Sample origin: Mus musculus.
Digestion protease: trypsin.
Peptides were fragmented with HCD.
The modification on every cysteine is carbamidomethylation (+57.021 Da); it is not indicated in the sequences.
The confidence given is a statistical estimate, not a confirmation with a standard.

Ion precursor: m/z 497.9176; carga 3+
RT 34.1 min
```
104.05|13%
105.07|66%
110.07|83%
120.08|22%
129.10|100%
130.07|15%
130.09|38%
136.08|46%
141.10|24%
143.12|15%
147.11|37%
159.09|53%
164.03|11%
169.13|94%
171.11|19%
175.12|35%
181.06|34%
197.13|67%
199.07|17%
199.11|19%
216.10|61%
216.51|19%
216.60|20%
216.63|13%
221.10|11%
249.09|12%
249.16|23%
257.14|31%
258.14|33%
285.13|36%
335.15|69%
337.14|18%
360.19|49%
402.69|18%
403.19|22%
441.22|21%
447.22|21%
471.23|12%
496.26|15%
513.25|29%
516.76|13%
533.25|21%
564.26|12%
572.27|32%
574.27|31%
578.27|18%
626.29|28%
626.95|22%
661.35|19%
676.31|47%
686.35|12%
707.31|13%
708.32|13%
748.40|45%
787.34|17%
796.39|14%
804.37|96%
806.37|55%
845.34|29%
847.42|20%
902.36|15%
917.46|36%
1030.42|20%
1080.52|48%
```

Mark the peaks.
mz,ion
110.07,imm H
136.08,imm Y
175.12,y1+
199.07,b2-NH3+
216.10,b2+
360.19,int PVY
402.69,y6++
513.25,y4+
676.31,y5+
787.34,y6-NH3+
804.37,y6+
917.46,y7+
1080.52,y8+

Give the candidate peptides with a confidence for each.
SQPVYIQYSNHR (prob. 0.99)
Apparently also in the isolation window: HFVGMLPEKDCR [z=3] - b2+ 285.13, y2+ 335.15, b4+ 441.22, b5+ 572.27, y4+ 578.27, y5+ 707.31